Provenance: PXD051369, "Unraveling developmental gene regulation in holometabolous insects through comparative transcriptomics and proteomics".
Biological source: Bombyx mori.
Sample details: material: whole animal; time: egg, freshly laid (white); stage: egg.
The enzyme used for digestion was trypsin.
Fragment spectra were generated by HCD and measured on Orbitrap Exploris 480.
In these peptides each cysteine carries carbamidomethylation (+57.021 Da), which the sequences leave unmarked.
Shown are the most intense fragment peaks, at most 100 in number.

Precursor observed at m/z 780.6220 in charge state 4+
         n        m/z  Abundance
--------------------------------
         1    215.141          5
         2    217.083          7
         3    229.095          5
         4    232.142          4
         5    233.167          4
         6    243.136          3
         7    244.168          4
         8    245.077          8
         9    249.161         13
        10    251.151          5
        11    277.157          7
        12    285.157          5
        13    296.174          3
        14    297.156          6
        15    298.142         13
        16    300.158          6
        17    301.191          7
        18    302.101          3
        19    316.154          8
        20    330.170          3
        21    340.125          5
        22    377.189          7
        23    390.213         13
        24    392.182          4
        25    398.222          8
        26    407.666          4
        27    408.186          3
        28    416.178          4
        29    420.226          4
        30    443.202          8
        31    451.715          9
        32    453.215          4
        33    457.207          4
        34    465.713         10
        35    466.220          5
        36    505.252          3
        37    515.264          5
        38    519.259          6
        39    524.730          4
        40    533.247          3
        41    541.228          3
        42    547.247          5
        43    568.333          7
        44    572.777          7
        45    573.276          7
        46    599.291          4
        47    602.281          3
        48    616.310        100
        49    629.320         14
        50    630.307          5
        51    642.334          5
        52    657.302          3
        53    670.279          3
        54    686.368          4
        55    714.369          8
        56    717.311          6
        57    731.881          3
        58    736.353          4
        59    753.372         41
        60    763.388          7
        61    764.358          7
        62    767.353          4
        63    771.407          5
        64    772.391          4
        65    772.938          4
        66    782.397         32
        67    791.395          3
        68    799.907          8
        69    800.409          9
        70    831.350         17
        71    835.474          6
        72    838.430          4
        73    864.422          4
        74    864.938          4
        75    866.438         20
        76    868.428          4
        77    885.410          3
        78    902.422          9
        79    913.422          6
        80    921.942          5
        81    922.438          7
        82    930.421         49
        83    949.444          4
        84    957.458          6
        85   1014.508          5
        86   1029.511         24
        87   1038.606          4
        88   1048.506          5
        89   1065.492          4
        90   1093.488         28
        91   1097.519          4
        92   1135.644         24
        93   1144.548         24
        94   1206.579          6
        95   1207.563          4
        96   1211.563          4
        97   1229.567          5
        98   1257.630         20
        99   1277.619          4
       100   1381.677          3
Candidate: FLHGM[Oxidation]DNVYLADEGNGIIDYLHPEGTGR (99%)
Modified residues: oxidation on M5
Formula: C137H203N37O45S
Calculated mass: 3118.4454 Da
Precursor error: +4.3 ppm
Share of listed intensity explained: 65%
Cleavages seen: 19 of 27
Stretches of unproven order: F1-H3, G4-M5, G14-N15, G16-I17, Y20-L21, G25-T26, G27-R28
Assignments: 616.310 is y6; 930.421 is b8; 753.372 is y7; 1093.488 is b9; 1029.511 is y9; 1144.548 is y10; 1257.630 is y11; 831.350 is b7; 629.320 is y11++; 249.161 is int(YL-CO); 390.213 is y4; 465.713 is b8++; 800.409 is y15++ isotope; 902.422 is a8; 714.369 is y13++; 245.077 is int(DE); 398.222 is b3; 799.907 is y15++; 277.157 is int(YL); 377.189 is y7++; 922.438 is y17++ isotope; 573.276 is y10++ isotope; 572.777 is y10++; 217.083 is int(DE-CO); 913.422 is y17-NH3++; 300.158 is int(LAD); 957.458 is y18++; 717.311 is b6; 1206.579 is b10; 519.259 is y5; 285.157 is int(NGI); 229.095 is int(GNG); 547.247 is b9++; 515.264 is y9++; 921.942 is y17++; 630.307 is b11-H2O++; 251.151 is int(LH); 457.207 is b8-NH3++; 392.182 is int(IDY); 767.353 is b7-CH4SO; 864.422 is y16++; 416.178 is b7++; 232.142 is y2; 1277.619 is b11; 1065.492 is a9; 407.666 is b7-NH3++; 233.167 is a2; 602.281 is b5; 302.101 is int(DEG); 791.395 is y15-NH3++